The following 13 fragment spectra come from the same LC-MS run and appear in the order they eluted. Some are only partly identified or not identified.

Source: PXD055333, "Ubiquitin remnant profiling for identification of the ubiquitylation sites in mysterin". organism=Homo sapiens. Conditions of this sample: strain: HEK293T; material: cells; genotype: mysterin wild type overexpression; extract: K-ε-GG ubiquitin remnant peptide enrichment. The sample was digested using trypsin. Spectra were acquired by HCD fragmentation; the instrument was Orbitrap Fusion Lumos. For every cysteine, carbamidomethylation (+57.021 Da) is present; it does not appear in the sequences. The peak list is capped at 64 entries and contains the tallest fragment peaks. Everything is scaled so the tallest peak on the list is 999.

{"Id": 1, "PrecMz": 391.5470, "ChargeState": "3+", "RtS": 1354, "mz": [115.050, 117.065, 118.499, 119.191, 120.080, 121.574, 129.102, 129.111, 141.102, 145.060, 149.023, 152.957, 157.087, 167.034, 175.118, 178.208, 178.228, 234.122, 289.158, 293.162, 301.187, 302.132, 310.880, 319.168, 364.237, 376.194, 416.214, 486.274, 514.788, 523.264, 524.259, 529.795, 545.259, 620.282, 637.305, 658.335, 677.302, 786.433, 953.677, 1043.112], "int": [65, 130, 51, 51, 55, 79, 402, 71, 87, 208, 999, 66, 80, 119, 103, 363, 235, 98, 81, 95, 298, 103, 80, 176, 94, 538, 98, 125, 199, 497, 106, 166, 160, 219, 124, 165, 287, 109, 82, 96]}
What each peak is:
117.065: a2
129.102: y1-H2O
145.060: b2
301.187: y3
416.214: y4
514.788: y8++
545.259: y5
658.335: y6
786.433: y7
ID: SGK[+114.0429]KLEDGPK [95%]

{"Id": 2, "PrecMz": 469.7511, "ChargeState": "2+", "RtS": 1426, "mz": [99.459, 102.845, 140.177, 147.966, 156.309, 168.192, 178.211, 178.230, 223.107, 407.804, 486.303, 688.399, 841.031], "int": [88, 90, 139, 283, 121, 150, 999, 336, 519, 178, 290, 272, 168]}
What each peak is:
223.107: a2
486.303: y3
688.399: y5
ID: SYTTPK[+114.0429]K [80%] / SYTTPKK[+114.0429] [10%]
The doubt is over which residue is modified.

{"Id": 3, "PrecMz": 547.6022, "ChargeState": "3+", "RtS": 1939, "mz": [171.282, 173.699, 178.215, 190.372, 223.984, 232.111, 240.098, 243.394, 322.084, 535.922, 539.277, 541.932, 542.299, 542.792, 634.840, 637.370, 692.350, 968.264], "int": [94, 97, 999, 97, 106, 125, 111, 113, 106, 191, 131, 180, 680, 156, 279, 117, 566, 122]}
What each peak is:
240.098: b2-H2O
541.932: precursor-NH3+++
542.299: y8++
634.840: y10++
692.350: y11++
ID: EQDGQGMK[+114.0429]QRPPR [90%]

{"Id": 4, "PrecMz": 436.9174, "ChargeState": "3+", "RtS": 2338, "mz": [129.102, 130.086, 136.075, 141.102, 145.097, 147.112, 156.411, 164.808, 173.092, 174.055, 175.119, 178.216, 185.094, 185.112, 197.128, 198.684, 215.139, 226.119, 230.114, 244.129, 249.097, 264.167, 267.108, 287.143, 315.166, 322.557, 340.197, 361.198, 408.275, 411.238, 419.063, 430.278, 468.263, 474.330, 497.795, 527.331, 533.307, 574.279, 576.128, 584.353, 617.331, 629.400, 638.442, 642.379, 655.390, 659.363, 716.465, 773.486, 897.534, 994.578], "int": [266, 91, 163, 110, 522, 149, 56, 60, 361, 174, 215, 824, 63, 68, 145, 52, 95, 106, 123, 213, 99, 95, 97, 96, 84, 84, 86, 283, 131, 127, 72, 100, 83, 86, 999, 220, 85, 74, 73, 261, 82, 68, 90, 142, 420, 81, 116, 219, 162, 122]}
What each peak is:
145.097: a2
173.092: b2
175.119: y1
226.119: b3-H2O
244.129: b3
264.167: y5++
315.166: b4
340.197: internal PK[+114.0429]
411.238: internal APK[+114.0429]
430.278: y4
497.795: y9++
527.331: y5
533.307: y10++
584.353: y6
655.390: y7
897.534: y8
994.578: y9
ID: TAAAPK[+114.0429]AGPGVVR [99%]

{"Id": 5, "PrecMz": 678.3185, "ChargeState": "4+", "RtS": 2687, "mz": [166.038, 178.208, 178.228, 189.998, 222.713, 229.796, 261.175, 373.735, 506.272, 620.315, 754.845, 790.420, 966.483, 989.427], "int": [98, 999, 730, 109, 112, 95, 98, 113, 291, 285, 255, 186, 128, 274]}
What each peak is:
506.272: y4
620.315: y5
754.845: b13++
790.420: y7
989.427: b20++
ID: GYHCTAHK[+114.0429]EVGPGPGGGGSGINPAYR [60%] / another sequence or form [40%]

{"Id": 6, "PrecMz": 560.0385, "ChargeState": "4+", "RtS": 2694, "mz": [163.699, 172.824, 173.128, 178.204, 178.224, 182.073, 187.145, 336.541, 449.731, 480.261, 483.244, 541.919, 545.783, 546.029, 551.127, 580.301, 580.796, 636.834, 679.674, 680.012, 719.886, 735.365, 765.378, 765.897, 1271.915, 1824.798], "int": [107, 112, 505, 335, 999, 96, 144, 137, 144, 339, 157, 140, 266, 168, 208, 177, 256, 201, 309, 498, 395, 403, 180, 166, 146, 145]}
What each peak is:
173.128: a2
483.244: b9++
580.301: y10++
636.834: y11++
679.674: y18+++
680.012: y18+++ isotope
735.365: y6
765.378: y14++
ID: TVK[+114.0429]HGAGAEISTVHPEQYAK [90%]

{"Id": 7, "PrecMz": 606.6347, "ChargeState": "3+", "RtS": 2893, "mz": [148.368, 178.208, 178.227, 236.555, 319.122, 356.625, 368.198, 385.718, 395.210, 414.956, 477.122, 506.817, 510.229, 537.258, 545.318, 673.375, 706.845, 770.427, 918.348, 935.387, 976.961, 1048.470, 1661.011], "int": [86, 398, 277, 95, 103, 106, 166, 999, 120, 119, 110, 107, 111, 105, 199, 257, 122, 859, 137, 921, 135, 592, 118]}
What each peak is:
385.718: y5++
545.318: y3
673.375: y4
770.427: y5
935.387: b9
1048.470: b10
ID: [-17.0265]-QDAQSLHGDIPQK[+114.0429]QR [90%]

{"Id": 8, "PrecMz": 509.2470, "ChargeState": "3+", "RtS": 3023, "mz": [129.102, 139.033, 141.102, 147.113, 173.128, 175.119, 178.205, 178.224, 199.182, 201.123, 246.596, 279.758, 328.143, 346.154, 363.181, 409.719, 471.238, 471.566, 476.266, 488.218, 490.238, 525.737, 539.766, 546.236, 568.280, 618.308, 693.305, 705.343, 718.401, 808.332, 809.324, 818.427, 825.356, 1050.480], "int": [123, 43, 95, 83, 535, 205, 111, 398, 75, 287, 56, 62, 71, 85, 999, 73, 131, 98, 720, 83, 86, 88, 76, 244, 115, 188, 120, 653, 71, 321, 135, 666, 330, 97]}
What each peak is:
175.119: y1
346.154: y3-NH3
363.181: y3
476.266: y4
525.737: b7++
546.236: b4
693.305: b5
718.401: y5
808.332: b6
1050.480: b7
ID: MREEFDK[+114.0429]IGMR [99%]

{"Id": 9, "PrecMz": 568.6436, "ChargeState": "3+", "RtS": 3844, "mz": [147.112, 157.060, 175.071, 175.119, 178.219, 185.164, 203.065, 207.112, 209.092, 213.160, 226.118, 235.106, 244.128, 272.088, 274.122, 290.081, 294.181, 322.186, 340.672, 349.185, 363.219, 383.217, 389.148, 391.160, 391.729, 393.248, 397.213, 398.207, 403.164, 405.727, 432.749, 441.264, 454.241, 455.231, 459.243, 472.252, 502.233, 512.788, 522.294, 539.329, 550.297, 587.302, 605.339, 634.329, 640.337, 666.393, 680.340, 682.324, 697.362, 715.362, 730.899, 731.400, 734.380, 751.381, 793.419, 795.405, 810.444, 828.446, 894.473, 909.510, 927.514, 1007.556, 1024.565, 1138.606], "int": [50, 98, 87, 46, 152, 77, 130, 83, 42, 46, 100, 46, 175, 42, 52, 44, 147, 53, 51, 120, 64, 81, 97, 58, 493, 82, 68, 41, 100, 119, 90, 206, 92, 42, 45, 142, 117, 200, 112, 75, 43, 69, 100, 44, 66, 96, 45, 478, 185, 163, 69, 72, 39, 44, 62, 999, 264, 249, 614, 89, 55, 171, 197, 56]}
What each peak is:
147.112: y1
185.164: internal LV-CO
213.160: internal LV
226.118: b2-H2O
244.128: b2
274.122: internal LC
290.081: internal CE
294.181: y2
340.672: b5-NH3++
349.185: b5++
389.148: internal CEV
393.248: y3
397.213: b6-NH3++
398.207: y6++
403.164: internal LCE
405.727: b6++
454.241: internal PNK[+114.0429]
502.233: internal VLCE
522.294: y4
666.393: internal PNK[+114.0429]LV
680.340: b5-NH3
682.324: y5
697.362: b5
730.899: y11++
731.400: y11++ isotope
793.419: b6-NH3
795.405: y6
810.444: b6
894.473: y7
909.510: b7
1007.556: y8
ID: KDPNK[+114.0429]LVLCEVFK [99%]
Likely also present: SDSFENPVLQQHFR/3 at m/z 568.61, with y1 175.119, b2 203.065, y2 322.186, y3 459.243, y4 587.302, y5 715.362, y6 828.446, y7 927.514, y8 1024.565, y9 1138.606

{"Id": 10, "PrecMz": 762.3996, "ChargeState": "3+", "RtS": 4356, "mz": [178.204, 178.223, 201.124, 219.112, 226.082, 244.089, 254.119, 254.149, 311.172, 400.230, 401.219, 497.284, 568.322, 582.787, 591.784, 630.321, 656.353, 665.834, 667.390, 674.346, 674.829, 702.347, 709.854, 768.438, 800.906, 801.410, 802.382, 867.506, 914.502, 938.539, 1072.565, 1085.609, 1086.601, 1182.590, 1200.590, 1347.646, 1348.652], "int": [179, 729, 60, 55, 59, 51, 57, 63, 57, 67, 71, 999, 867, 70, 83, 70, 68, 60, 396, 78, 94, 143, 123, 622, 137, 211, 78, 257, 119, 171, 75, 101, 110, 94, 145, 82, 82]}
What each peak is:
201.124: internal SL
219.112: internal FA
400.230: y4
497.284: y5
568.322: y6
591.784: b12-H2O++
667.390: y7
709.854: b14++
768.438: y8
800.906: b16-H2O++
801.410: b16-H2O++ isotope
802.382: b8
867.506: y9
938.539: y10
1085.609: y11
1182.590: b12-H2O
1200.590: b12
1347.646: b13
1348.652: b13 isotope
ID: EAAGK[+114.0429]SSGPTSLFAVTVAPPGAR [90%]

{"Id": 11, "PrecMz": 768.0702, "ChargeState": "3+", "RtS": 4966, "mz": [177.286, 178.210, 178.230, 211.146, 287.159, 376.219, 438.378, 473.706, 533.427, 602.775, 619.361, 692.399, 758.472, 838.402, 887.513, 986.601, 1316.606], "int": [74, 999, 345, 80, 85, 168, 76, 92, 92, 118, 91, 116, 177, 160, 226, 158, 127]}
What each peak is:
376.219: y3
758.472: y7
887.513: y8
1316.606: b11
ID: K[+114.0429]LGGTIDDCELVEGLVLTQK [60%] / another sequence or form [40%]

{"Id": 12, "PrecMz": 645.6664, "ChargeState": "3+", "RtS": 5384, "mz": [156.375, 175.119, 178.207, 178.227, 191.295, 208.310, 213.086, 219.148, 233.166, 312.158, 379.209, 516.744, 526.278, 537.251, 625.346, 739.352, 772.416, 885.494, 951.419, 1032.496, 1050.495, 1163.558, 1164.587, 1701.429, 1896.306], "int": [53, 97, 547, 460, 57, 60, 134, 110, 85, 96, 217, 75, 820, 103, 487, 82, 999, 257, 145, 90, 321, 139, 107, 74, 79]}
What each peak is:
175.119: y1
213.086: internal PD
312.158: internal PDV
379.209: y3
516.744: b8-H2O++
526.278: y4
537.251: b3
625.346: y5
739.352: b5
772.416: y6
885.494: y7
951.419: b7
1032.496: b8-H2O
1050.495: b8
1163.558: b9
ID: MYK[+114.0429]TTPDVIFVFGFR [99%]

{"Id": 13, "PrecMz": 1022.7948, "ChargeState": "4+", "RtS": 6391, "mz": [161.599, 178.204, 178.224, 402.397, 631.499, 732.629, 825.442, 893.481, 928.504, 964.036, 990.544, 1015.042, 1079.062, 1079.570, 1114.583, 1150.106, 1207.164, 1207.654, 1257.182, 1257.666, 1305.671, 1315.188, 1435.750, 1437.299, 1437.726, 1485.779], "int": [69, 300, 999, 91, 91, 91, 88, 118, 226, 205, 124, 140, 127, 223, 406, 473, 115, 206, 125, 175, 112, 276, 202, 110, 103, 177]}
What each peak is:
928.504: y16++
964.036: y17++
990.544: y27+++
1079.062: y19++
1079.570: y19++ isotope
1114.583: y20++
1150.106: y21++
1257.182: y23++
1305.671: y24-H2O++
1435.750: y26++
ID: VIQGLYSGVTTVELDTLAAETAATLTTK[+114.0429]HPDYAILAAR [60%] / another sequence or form [40%]